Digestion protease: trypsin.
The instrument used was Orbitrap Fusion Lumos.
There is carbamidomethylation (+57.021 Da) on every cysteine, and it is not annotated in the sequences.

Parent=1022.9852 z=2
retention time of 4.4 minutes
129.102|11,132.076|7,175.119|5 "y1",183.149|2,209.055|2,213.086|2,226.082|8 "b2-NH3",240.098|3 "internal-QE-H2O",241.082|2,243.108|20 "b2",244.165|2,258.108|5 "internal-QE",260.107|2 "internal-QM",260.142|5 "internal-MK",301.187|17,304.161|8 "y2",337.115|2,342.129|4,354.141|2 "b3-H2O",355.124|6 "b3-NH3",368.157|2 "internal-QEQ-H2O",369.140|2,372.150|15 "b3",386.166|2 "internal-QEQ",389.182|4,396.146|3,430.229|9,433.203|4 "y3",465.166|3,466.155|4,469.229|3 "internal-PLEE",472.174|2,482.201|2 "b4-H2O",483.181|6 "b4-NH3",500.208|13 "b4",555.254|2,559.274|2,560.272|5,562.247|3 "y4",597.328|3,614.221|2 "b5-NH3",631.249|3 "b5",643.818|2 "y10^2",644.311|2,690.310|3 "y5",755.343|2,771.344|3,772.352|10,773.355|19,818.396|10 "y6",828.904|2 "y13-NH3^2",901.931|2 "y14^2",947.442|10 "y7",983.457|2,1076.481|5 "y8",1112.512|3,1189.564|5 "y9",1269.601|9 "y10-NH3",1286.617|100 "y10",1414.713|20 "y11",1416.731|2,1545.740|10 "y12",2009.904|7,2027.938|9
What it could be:
1) NQEQMKPLEEKQEEER, high, 99%
PTMs: none | Formula: C83H137N25O33S | Monoisotopic mass: 2043.9531 Da | Mass error: +1.3 ppm | Cleavages seen: 14 of 15 | Order taken from the database: N1-Q2